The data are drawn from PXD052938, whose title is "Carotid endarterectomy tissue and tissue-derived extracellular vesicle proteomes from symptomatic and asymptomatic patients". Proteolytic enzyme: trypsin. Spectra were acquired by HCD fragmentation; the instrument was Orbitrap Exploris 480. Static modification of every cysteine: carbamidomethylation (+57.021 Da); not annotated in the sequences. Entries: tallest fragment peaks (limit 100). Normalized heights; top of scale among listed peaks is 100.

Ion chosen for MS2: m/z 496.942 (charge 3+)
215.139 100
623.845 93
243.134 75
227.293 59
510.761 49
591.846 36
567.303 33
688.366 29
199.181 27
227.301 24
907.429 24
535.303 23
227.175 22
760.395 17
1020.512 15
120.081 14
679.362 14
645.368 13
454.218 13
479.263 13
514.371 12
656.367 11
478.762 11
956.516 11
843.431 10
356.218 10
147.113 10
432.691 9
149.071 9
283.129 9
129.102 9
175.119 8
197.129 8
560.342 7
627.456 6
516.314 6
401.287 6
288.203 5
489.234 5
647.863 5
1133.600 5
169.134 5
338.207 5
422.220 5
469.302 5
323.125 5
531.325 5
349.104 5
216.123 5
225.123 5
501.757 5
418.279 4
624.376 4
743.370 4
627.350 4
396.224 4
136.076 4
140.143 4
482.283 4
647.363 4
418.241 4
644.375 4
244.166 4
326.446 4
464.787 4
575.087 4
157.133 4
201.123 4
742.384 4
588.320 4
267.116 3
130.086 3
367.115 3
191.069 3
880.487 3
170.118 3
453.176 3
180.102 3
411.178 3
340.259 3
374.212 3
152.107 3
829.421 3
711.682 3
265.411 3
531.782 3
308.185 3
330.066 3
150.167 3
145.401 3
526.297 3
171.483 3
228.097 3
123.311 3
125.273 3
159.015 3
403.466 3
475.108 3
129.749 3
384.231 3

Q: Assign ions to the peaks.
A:
* 129.102 = y(1)-H2O+
* 130.086 = y(1)-NH3+
* 147.113 = y(1)+
* 199.181 = LL-CO internal
* 215.139 = a(2)+
* 225.123 = b(2)-H2O+
* 227.175 = LL internal
* 243.134 = b(2)+
* 338.207 = b(3)-H2O+
* 340.259 = LLL internal
* 356.218 = b(3)+
* 374.212 = LLM(+15.99) internal
* 418.241 = y(3)+
* 422.220 = y(7)-CH4SO++
* 454.218 = y(7)++
* 469.302 = b(4)+
* 478.762 = y(8)-CH4SO++
* 479.263 = y(8)-CH4SO++ 13C
* 489.234 = LLM(+15.99)D internal
* 501.757 = y(8)-H2O++
* 510.761 = y(8)++
* 531.325 = y(4)+
* 535.303 = y(9)-CH4SO++
* 567.303 = y(9)++
* 591.846 = y(10)-CH4SO++
* 623.845 = y(10)++
* 645.368 = y(5)+
* 656.367 = y(11)-CH4SO++
* 679.362 = y(11)-H2O++
* 688.366 = y(11)++
* 742.384 = y(6)-H2O+
* 743.370 = y(6)-NH3+
* 760.395 = y(6)+
* 843.431 = y(7)-CH4SO+
* 907.429 = y(7)+
* 956.516 = y(8)-CH4SO+
* 1020.512 = y(8)+
* 1133.600 = y(9)+

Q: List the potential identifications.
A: LELLLM(+15.99)DNLRDK
Posterior probability: 99%